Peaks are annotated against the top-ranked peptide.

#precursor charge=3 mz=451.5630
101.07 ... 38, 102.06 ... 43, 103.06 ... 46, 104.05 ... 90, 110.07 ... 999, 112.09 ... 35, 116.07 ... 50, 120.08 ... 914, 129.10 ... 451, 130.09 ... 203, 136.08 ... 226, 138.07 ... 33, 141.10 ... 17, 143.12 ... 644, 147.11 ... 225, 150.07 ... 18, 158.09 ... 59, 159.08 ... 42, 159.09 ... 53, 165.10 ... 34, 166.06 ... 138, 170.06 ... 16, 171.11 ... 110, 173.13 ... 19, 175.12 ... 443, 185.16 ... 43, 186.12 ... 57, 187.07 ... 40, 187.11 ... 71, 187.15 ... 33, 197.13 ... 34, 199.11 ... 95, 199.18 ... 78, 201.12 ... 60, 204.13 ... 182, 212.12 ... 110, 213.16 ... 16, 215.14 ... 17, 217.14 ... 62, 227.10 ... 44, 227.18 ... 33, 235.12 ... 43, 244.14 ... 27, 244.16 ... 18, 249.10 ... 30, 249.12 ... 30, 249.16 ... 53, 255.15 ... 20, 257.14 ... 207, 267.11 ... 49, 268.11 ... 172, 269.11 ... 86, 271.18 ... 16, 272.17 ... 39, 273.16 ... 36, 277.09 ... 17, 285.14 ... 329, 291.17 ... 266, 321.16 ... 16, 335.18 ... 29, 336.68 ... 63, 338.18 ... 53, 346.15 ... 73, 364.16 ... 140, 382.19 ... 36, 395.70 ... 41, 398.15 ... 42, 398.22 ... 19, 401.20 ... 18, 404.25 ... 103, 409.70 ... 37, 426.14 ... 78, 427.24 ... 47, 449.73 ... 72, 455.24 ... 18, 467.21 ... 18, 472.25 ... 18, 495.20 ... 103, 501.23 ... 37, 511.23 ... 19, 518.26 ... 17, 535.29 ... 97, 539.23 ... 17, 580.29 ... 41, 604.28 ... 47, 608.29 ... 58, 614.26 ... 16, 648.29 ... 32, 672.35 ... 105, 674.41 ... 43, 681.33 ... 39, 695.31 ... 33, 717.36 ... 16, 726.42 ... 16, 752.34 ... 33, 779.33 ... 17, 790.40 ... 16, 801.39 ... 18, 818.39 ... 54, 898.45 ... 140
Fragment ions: imm. H 110.07, imm. F 120.08, a2 143.12, y1-18 129.10, FH internal 285.14, y3 291.17, y1 147.11, FH-28 internal 257.14, y1-17 130.09, y2 204.13, y8 898.45, HPE internal 364.16, b2 171.11, y6 672.35, y4 404.25, PEHM internal 495.20, y5 535.29, PE-28 internal 199.11, imm. M 104.05, HM internal 269.11, y8^2 449.73, y2-17 187.11, y6^2 336.68, IS internal 201.12, PEHMI internal 608.29, y2-18 186.12, b7 818.39, EH internal 267.11, a4 427.24, PE internal 227.10, imm. E 102.06, HP internal 235.12, EHM internal 398.15, b6 681.33, b7^2 409.70, FHP internal 382.19, y3-18 273.16, EH-18 internal 249.10, LFH internal 398.22, IS-28 internal 173.13, EHMI internal 511.23, y7^2 401.20, b4 455.24, y7 801.39, y9^2 518.26, a7 790.40
Proposed peptides:
1. GLFHPEHMISGK	99%
Mods: none
Elemental formula: C61H93N17O16S
Precursor error: -2.6 ppm
Share of listed intensity explained: 70%
Stretches of unproven order: G1-L2

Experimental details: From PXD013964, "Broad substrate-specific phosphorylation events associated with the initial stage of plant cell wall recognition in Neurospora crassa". The specimen is from Neurospora crassa. Sample conditions: strain: FGSC 2489; genotype: wild type; medium: Vogel's salts, pre-grown on 2% sucrose; treatment: D-galacturonic acid + L-rhamnose; dose: 1 mM each; time: 2 minute. Proteins were digested with trypsin. Data acquired on Q Exactive.